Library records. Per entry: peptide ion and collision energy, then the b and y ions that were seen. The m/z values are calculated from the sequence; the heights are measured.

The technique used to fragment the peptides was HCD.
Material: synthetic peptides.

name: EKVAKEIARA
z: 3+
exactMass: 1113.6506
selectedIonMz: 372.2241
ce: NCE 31
moz: [215.642, 246.156, 258.145, 317.193, 344.211, 357.213, 379.730, 428.250, 429.264, 430.277, 435.258, 493.311, 556.345, 559.320, 687.415, 758.452, 857.520]
abundance: [2, 23, 4, 85, 28, 8, 28, 19, 31, 100, 1, 8, 2, 100, 16, 14, 1]
label: ["y4++", "y2", "b2", "y3", "y6++", "b3", "y7++", "b4", "y8++", "y4", "b8++", "y9++", "b5", "y5", "y6", "y7", "y8"]

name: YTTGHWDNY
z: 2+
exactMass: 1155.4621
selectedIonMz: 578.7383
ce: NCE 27
moz: [182.081, 265.118, 296.124, 411.151, 431.180, 488.201, 497.207, 560.246, 597.230, 734.289, 746.326, 791.311, 861.353, 892.358, 975.396, 993.406]
abundance: [46, 53, 17, 1, 3, 12, 3, 13, 16, 8, 9, 13, 34, 100, 64, 46]
label: ["y1", "b2", "y2", "y3", "b7++", "b8++", "y8++", "b5", "y4", "y5", "b6", "y6", "b7", "y7", "b8", "y8"]

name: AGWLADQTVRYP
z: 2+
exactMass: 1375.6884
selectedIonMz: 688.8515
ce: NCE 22
moz: [116.071, 279.134, 315.145, 428.229, 435.235, 499.266, 531.783, 534.303, 549.788, 614.293, 624.822, 631.320, 635.351, 742.352, 763.410, 843.400, 878.437, 942.468, 949.474, 1062.558, 1098.569, 1261.632]
abundance: [36, 59, 72, 42, 60, 34, 12, 24, 88, 14, 28, 67, 29, 10, 26, 9, 62, 9, 100, 31, 57, 32]
label: ["y1", "y2", "b3", "b4", "y3", "b5", "y9++", "y4", "b10++", "b6", "y10++", "b11++", "y5", "b7", "y6", "b8", "y7", "b9", "y8", "y9", "b10", "b11"]